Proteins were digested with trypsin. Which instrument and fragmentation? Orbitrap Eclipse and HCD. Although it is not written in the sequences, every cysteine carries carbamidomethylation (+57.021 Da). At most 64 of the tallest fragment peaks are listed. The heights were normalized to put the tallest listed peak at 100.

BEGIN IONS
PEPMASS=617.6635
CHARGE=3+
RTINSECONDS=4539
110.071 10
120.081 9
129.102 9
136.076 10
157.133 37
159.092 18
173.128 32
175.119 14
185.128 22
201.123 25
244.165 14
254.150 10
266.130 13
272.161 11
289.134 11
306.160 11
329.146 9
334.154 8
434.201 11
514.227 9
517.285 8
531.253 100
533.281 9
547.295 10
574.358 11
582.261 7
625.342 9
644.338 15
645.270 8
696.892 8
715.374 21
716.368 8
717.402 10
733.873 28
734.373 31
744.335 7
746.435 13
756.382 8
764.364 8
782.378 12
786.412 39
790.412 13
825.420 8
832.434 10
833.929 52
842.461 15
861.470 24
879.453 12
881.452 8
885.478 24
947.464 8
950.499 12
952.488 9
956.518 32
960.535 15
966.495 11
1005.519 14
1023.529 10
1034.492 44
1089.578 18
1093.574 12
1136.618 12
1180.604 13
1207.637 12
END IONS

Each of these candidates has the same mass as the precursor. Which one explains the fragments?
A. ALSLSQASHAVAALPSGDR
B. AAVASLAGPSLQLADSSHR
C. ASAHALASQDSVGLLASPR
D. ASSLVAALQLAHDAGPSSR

A, i.e. ALSLSQASHAVAALPSGDR.

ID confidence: almost certain
What each peak is: immonium H = 110.071, a(2) = 157.133, int. LS-CO = 173.128, y(1) = 175.119, b(2) = 185.128, int. LS = 201.123, a(3) = 244.165, b(3)-H2O = 254.150, y(5)(2+) = 266.130, b(3) = 272.161, y(4) = 434.201, y(5)-NH3 = 514.227, y(5) = 531.253, b(11)(2+) = 533.281, y(11)(2+) = 547.295, y(6) = 644.338, y(7) = 715.374, y(15)(2+) = 733.873, y(15)(2+) 13C = 734.373, y(8) = 786.412, y(16)(2+) = 790.412, y(17)-NH3(2+) = 825.420, y(17)(2+) = 833.929, y(9) = 885.478, y(10) = 956.518, b(10) = 966.495, y(11) = 1093.574, b(12) = 1136.618, y(12) = 1180.604, b(13) = 1207.637